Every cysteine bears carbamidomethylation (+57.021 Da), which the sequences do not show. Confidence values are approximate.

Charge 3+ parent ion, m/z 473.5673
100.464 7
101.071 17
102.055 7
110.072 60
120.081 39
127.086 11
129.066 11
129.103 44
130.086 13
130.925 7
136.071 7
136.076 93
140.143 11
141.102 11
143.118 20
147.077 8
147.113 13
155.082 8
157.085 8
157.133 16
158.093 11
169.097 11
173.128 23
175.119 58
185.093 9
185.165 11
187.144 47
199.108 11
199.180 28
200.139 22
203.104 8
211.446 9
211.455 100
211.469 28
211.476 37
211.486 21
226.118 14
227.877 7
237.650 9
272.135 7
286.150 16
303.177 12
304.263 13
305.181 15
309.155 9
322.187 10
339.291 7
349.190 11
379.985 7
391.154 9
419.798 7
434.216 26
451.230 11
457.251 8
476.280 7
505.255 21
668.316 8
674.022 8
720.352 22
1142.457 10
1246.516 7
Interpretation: ALHEATQYAMQR
Chance of being right: 0.99
PTMs: none | Calculated mass: 1417.6772 Da | Share of listed intensity explained: 34% | Cleavages seen: 7 of 11 | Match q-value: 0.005 | Residues whose order the peaks leave open: A1-H3, A5-Q7
Interpreted peaks: 101.071 Q immonium | 102.055 E immonium | 110.072 H immonium | 136.076 Y immonium | 157.133 a(2) | 158.093 y(1)-17 | 175.119 y(1) | 226.118 b(4)^2+ | 286.150 y(2)-17 | 303.177 y(2) | 322.187 b(3) | 434.216 y(3) | 451.230 b(4) | 505.255 y(4) | 668.316 y(5)

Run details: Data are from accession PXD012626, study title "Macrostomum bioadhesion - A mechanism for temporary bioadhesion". The biological material was derived from Macrostomum lignano. The sample: strain: DV1. The protease used was trypsin. Peptides were fragmented with HCD and the spectra were recorded on Q Exactive.